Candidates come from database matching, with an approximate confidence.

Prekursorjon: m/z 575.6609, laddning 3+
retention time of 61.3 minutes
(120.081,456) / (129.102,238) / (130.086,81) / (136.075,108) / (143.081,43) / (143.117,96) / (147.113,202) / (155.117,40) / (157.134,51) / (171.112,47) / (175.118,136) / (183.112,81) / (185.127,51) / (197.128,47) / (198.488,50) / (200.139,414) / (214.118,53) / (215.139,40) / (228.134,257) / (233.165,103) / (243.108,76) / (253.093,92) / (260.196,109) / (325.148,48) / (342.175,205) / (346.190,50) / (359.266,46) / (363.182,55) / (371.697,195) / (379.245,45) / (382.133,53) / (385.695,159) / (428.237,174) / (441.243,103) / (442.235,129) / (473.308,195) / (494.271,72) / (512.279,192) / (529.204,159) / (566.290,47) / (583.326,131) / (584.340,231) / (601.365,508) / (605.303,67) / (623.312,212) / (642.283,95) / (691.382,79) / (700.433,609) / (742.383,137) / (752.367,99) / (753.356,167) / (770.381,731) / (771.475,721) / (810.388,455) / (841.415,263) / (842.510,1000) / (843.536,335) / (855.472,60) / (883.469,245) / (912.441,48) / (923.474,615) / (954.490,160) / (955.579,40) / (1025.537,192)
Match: KIHDEFIAAVQNVLK [99%]
Elemental formula: C79H129N21O22 | Bonds covered: 12 of 14 | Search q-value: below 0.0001 | Species: Sordaria macrospora | Measured neutral mass: 1723.961 Da | Order not shown by the fragments: K1-H3
Assignments:
(120.081,456) "immonium F" / (129.102,238) "y1-H2O" / (130.086,81) "y1-NH3" / (136.075,108) "?" / (143.081,43) "internal AA" / (143.117,96) "internal AV-CO" / (147.113,202) "y1" / (155.117,40) "?" / (157.134,51) "internal IA-CO" / (171.112,47) "internal AV" / (175.118,136) "?" / (183.112,81) "?" / (185.127,51) "internal IA" / (197.128,47) "?" / (198.488,50) "?" / (200.139,414) "internal VQ-CO" / (214.118,53) "internal NV" / (215.139,40) "?" / (228.134,257) "internal VQ" / (233.165,103) "?" / (243.108,76) "internal QN" / (253.093,92) "internal HD" / (260.196,109) "y2" / (325.148,48) "?" / (342.175,205) "internal VQN" / (346.190,50) "?" / (359.266,46) "y3" / (363.182,55) "?" / (371.697,195) "?" / (379.245,45) "b3" / (382.133,53) "internal HDE" / (385.695,159) "b6^2+" / (428.237,174) "?" / (441.243,103) "internal VQNV" / (442.235,129) "b7^2+" / (473.308,195) "y4" / (494.271,72) "b4" / (512.279,192) "?" / (529.204,159) "internal HDEF" / (566.290,47) "?" / (583.326,131) "?" / (584.340,231) "y5-NH3" / (601.365,508) "y5" / (605.303,67) "b5-H2O" / (623.312,212) "b5" / (642.283,95) "?" / (691.382,79) "?" / (700.433,609) "y6" / (742.383,137) "a6" / (752.367,99) "b6-H2O" / (753.356,167) "b6-NH3" / (770.381,731) "b6" / (771.475,721) "y7" / (810.388,455) "?" / (841.415,263) "?" / (842.510,1000) "y8" / (843.536,335) "?" / (855.472,60) "a7" / (883.469,245) "b7" / (912.441,48) "?" / (923.474,615) "?" / (954.490,160) "b8" / (955.579,40) "?" / (1025.537,192) "b9"

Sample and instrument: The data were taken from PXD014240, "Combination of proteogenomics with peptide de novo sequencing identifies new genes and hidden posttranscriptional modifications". Species: Sordaria macrospora. Experimental condition: strain: R19027 (wild type); genotype: wild type; genome: PRJNA391581; material: mycelium; time: 7 days; medium: BMM liquid medium; method: trypsin digestion, pH 8. Protease used: trypsin.